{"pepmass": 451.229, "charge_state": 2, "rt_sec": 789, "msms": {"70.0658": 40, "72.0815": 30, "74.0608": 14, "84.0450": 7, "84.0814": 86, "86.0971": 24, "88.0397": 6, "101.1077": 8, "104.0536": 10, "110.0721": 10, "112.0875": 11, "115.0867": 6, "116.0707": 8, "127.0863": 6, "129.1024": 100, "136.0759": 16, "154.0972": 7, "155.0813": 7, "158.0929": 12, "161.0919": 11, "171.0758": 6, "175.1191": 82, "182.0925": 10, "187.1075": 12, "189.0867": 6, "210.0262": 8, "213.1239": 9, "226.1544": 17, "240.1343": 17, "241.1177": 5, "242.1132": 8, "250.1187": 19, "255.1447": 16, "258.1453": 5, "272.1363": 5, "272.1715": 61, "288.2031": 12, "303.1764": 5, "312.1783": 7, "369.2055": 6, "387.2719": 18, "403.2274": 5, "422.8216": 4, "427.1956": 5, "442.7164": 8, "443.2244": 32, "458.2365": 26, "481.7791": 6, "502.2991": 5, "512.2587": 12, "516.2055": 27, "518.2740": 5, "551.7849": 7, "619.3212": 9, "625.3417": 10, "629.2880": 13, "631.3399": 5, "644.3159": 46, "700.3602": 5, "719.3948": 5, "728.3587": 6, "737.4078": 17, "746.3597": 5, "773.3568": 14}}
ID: KEWGEPR
Match confidence: 0.99
PTMs: none
Calculated monoisotopic mass: 900.4454 Da
Protein: Fatty acid-CoA racemase (FRAAL4768, Q0RGH8)
Residues: 193-199
Species: Frankia alni
Observed mass: 900.443 Da
Explained peaks:
ion	m/z
y(1)	175.1191
y(2)	272.1715
y(4)	458.2365
y(5)	644.3159
y(6)	773.3568
b(2)	258.1453
y(1)-NH3	158.0929
y(2)-NH3	255.1447
b(2)-H2O	240.1343
b(2)-NH3	241.1177
b(3)-NH3	427.1956
a(1)	101.1077
prec-NH3(2+)	442.7164
imm P	70.0658
imm E-H2O	84.0450
imm K-NH3	84.0814
imm R-NH3	112.0875
Likely also present: RDDELVR (2+, m/z 451.74): b(2) 272.1363, y(3) 387.2719, b(4) 516.2055, b(5) 629.2880, y(5) 631.3399, b(6) 728.3587

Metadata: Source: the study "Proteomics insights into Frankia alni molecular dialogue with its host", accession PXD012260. Sample species: Frankia alni ACN14a. Sample details: strain: ACN14a. Cleavage enzyme: trypsin. Analysis was carried out on Q Exactive.